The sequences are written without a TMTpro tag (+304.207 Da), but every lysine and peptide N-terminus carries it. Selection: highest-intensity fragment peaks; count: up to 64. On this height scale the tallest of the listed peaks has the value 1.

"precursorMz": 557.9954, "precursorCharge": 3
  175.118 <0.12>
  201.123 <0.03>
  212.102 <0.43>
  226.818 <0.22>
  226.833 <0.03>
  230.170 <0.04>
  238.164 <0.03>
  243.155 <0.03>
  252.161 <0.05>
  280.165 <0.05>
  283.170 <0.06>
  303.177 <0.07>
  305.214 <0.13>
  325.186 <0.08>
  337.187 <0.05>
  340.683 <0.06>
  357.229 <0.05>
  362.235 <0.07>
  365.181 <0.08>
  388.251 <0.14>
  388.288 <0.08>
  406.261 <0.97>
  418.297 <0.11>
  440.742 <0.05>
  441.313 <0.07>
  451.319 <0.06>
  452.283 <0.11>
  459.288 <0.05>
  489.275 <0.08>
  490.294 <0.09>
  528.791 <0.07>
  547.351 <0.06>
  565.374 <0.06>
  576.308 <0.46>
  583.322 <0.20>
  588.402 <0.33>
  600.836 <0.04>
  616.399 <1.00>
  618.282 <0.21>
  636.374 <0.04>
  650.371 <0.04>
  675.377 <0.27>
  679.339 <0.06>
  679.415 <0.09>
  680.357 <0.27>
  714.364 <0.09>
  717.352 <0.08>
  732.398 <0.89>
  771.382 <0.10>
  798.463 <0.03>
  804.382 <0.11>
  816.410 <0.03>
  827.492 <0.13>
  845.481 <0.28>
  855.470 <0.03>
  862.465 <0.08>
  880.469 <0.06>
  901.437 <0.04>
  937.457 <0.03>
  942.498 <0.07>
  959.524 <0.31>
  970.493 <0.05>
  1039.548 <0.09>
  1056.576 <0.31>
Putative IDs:
1) TPIPNLGVSNTVR: high, 99%
Mods: only the fixed ones; Formula: C67[13C]7H127N19[15N]2O22; Mass error: +0.2 ppm; Backbone bonds with an ion: 9 of 12; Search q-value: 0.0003; Observed mass: 1670.964 Da; Order not fixed by the main ion series: P2-I3, N10-V12
Fragment ions: y1 = 175.118, internal TV = 201.123, internal PN = 212.102, intact tag = 305.214, internal IPN = 325.186, b1 = 406.261, y4 = 489.275, y10^2+ = 528.791, y5 = 576.308, a3 = 588.402, b3 = 616.399, y6 = 675.377, y7 = 732.398, b5 = 827.492, y8 = 845.481, y9-17 = 942.498, y9 = 959.524, y10-17 = 1039.548, y10 = 1056.576

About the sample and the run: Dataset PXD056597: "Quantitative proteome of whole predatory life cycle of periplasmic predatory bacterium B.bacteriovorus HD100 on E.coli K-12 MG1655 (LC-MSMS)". organism=Bdellovibrio bacteriovorus HD100. The sample: strain: HD100 and K-12 MG1655; material: cell pellet; genotype: wild type; medium: Ca/HEPES buffer. Digestion enzyme: trypsin. The mass spectrometer was Orbitrap Fusion Lumos.